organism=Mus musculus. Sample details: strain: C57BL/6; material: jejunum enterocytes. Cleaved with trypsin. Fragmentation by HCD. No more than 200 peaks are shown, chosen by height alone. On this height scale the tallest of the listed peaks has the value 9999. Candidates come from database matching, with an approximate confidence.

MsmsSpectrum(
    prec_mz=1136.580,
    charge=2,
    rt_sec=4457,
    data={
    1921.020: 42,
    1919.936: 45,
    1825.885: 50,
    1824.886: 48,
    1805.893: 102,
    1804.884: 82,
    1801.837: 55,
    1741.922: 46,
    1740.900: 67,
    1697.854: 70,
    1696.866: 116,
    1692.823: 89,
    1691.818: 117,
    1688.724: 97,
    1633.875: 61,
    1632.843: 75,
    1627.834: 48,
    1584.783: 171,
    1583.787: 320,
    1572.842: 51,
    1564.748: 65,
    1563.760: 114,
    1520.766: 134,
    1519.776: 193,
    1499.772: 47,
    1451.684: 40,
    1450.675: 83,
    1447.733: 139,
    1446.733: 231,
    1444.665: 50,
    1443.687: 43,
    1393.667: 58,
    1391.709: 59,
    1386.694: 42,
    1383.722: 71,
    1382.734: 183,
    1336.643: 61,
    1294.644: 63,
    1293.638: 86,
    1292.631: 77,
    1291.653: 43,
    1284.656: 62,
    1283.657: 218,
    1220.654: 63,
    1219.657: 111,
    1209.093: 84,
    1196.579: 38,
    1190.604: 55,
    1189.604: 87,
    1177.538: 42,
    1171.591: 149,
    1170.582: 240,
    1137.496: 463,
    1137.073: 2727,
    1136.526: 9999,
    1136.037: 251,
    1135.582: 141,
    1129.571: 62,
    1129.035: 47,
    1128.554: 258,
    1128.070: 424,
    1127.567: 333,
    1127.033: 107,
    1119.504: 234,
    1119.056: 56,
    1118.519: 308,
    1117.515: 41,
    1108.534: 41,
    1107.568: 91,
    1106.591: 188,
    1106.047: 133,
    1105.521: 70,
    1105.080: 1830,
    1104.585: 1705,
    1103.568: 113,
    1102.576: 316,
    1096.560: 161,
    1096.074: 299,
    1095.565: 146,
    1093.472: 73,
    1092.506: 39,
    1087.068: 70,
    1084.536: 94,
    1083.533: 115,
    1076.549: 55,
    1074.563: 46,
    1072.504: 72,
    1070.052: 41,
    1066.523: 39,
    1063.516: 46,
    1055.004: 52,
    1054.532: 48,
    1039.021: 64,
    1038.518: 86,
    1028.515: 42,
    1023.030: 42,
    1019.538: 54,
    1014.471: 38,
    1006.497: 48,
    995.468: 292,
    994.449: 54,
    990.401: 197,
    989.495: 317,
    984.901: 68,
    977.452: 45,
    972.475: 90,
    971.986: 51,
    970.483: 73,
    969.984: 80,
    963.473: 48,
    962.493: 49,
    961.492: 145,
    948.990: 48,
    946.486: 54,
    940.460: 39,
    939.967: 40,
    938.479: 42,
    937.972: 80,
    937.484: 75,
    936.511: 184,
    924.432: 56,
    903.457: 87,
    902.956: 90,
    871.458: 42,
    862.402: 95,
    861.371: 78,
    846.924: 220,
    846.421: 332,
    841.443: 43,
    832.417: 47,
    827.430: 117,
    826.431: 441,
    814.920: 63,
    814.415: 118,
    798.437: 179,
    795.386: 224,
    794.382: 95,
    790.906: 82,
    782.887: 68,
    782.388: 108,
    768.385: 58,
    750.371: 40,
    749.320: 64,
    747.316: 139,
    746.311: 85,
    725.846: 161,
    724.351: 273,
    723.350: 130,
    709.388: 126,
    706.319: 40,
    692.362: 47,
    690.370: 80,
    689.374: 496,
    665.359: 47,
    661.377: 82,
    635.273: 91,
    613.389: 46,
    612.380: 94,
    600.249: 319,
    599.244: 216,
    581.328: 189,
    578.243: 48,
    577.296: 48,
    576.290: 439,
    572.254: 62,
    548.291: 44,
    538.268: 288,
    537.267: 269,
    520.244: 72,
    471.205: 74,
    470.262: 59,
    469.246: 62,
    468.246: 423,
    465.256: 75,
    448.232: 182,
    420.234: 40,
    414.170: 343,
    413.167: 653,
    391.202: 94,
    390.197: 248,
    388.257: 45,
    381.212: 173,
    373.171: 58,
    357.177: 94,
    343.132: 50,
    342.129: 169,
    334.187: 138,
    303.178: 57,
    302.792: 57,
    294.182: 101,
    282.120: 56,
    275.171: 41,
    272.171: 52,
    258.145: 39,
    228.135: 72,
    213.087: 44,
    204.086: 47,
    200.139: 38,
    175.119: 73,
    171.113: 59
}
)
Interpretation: [+26.0157]-LGHNQLHYLSM[+15.9949]GGLQISSFK - likely, 80% / something else - unlikely, 20%
Measured neutral mass: 2271.145 Da
Explained peaks:
294.18  y2
381.21  y3
468.25  y4
581.33  y5
709.39  y6
936.51  y9
1083.53  y10
1170.58  y11
1283.66  y12
1446.73  y13
1583.79  y14
1696.87  y15
969.98  y17^2
1038.52  y18^2
334.19  b3
448.23  b4
576.29  b5
689.37  b6
826.43  b7
989.50  b8
1102.58  b9
1189.60  b10
1336.64  b11
1393.67  b12
1450.68  b13
725.85  b13^2
1563.76  b14
782.39  b14^2
1691.82  b15
846.42  b15^2
1804.88  b16
902.96  b16^2
946.49  b17^2
1063.52  b19^2
692.36  y6-NH3
1066.52  y10-NH3
1219.66  y12-CH4SO
1382.73  y13-CH4SO
961.49  y17-NH3^2
972.48  b8-NH3
1386.69  b13-CH4SO
1499.77  b14-CH4SO
1627.83  b15-CH4SO
937.48  b17-H2O^2
937.97  b17-NH3^2
1054.53  b19-H2O^2
1055.00  b19-NH3^2
420.23  a4
548.29  a5
661.38  a6
798.44  a7
1104.59  parent-CH4SO^2
1127.57  parent-H2O^2
171.11  GL internal
228.14  GGL internal
469.25  y4 13C
577.30  b5 13C
782.89  b14^2 13C
827.43  b7 13C
846.92  b15^2 13C
903.46  b16^2 13C
938.48  b17-NH3^2 13C
970.48  y17^2 13C
1039.02  y18^2 13C
1084.54  y10 13C
1105.08  parent-CH4SO^2 13C
1128.07  parent-H2O^2 13C
1171.59  y11 13C
1190.60  b10 13C
1220.65  y12-CH4SO 13C
1284.66  y12 13C
1447.73  y13 13C
1451.68  b13 13C
1584.78  y14 13C
1692.82  b15 13C
1805.89  b16 13C